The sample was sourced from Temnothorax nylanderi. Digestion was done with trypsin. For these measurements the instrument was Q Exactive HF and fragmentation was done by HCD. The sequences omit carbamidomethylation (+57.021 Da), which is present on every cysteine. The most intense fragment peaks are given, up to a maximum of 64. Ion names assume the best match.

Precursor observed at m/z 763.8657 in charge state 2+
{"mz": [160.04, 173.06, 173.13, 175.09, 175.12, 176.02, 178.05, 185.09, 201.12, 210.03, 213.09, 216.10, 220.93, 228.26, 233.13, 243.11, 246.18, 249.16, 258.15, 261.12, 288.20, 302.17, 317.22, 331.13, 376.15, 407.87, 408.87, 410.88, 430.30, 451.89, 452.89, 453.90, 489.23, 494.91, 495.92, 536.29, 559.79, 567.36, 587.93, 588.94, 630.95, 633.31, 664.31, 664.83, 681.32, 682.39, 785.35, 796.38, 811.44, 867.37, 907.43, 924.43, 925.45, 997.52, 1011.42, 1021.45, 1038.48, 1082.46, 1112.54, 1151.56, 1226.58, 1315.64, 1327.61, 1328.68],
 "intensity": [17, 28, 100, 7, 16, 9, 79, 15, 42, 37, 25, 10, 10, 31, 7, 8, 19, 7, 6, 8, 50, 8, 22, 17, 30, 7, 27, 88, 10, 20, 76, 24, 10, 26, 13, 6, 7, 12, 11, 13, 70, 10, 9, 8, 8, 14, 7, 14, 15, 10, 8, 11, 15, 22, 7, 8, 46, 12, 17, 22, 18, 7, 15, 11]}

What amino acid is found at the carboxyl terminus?
R, that is, arginine.

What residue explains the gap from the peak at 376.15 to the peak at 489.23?
The separation is 113.08, consistent with leucine or isoleucine (L/I) at residue mass 113.08.

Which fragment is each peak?
175.12: y1 +R; 288.20: y2 +I; 633.31: y5 +ETD; 796.38: y6 +Y; 924.43: y7 +Q; 1038.48: y8 +N; 1151.56: y9 +L; 213.09: b2 +DP; 376.15: b3 +Y; 489.23: b4 +L; 907.43: y7-NH3; 1021.45: y8-NH3; 185.09: a2

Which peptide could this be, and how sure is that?
DPYLNQYETDIR - high
Probably mixed in: SLTNDWEDHLAVK, 2+, precursor 764.38. Ions: 201.12: b2; 246.18: y2; 302.17: b3; 317.22: y3; 430.30: y4; 567.36: y5; 682.39: y6; 811.44: y7; 1112.54: y9; 1226.58: y10